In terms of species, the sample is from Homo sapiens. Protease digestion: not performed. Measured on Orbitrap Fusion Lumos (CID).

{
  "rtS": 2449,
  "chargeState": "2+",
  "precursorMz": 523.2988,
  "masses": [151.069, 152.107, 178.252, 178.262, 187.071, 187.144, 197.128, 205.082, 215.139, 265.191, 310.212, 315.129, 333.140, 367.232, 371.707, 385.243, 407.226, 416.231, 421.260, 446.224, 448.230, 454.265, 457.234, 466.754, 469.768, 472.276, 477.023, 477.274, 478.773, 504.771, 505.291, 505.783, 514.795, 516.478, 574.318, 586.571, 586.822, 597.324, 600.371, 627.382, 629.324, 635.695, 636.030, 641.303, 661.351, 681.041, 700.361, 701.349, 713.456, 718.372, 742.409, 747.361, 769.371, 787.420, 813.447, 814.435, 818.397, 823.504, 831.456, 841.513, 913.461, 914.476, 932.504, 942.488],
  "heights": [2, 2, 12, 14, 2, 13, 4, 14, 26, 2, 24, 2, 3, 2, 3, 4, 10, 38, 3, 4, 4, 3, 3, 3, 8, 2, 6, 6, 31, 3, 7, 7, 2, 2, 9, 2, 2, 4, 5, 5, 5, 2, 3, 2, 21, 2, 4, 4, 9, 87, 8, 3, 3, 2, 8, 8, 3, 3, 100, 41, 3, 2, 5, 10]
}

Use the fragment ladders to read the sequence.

Precursor m/z 523.2988, charge 2+, neutral mass 1044.583 Da.

y series read C-terminus first; origin at water plus a proton (19.018):
y ion 205.082: +186.064 = a gap consistent with W, or A + D, or E + G
y ion 333.140: +128.058 = Q
y ion 446.224: +113.084 = L/I
y ion 574.318: +128.094 = K
y ion 661.351: +87.033 = S
y ion 718.372: +57.021 = G
y ion 831.456: +113.084 = L/I
y ion 932.504: +101.048 = T
The whole peptide (MH+) lies 113.09 above the last y ion, matching L/I

Series: b; read from: N-terminus; start: a proton (1.007):
b2 215.139: +214.132 = a gap consistent with L/I + T
b4 385.243: +170.104 = a gap consistent with A + V, or G + L/I
b5 472.276: +87.033 = S
b6 600.371: +128.095 = K
b7 713.456: +113.085 = L/I
b8 841.513: +128.057 = Q
MH+ minus water minus the last b ion: 186.07 = a gap consistent with W, or A + D, or E + G

These steps get as far as LTLGSKLQ[gap 186.064], leaving the gaps open. Read L as L or I.

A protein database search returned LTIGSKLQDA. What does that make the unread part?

DA weighs 186.064, for the gap of 186.064.
The whole peptide comes to 1044.582 Da, against 1044.583 measured.

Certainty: 99%
Labelled peaks: {"y2-H2O": 187.071, "a2": 187.144, "b2-H2O": 197.128, "y2": 205.082, "b2": 215.139, "b3-H2O": 310.212, "y3-H2O": 315.129, "y3": 333.140, "b4-H2O": 367.232, "b4": 385.243, "y8-H2O^2": 407.226, "y8^2": 416.231, "b8^2": 421.260, "y4": 446.224, "b5-H2O": 454.265, "y9^2": 466.754, "b9-H2O^2": 469.768, "b5": 472.276, "b9^2": 478.773, "y5": 574.318, "b6": 600.371, "y6": 661.351, "y7-H2O": 700.361, "y7-NH3": 701.349, "b7": 713.456, "y7": 718.372, "y8-H2O": 813.447, "y8-NH3": 814.435, "b8-H2O": 823.504, "y8": 831.456, "b8": 841.513, "y9": 932.504}